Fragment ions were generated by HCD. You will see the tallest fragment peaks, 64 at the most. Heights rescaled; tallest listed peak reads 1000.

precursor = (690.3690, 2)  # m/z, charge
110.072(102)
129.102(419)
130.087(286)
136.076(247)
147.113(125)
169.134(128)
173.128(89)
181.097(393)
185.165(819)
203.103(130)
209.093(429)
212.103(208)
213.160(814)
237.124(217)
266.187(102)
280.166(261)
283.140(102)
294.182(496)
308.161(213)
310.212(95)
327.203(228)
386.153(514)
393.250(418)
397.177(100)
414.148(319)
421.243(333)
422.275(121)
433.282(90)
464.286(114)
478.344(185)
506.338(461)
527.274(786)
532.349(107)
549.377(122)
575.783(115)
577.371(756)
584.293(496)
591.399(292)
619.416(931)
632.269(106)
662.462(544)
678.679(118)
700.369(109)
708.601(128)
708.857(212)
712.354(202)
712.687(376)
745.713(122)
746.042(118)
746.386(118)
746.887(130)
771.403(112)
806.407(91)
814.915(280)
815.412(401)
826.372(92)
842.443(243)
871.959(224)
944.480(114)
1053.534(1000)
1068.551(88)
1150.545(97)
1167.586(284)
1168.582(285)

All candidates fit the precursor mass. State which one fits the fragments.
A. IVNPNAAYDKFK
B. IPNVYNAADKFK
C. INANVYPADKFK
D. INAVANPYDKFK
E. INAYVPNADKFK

Answer: A

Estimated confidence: 99%
Ions assigned: {"y1": 147.113, "y2": 294.182, "y3": 422.275, "y5": 700.369, "y6": 771.403, "y7": 842.443, "y9": 1053.534, "y9++": 527.274, "y10": 1167.586, "y10++": 584.293, "b2": 213.160, "b3": 327.203, "y1-H2O": 129.102, "y1-NH3": 130.087, "y10-NH3": 1150.545, "y10-NH3++": 575.783, "b10-H2O": 1068.551, "a2": 185.165, "internal-PNA": 283.140, "internal-PNAAYD": 632.269, "immonium Y": 136.076, "y10 isotope": 1168.582}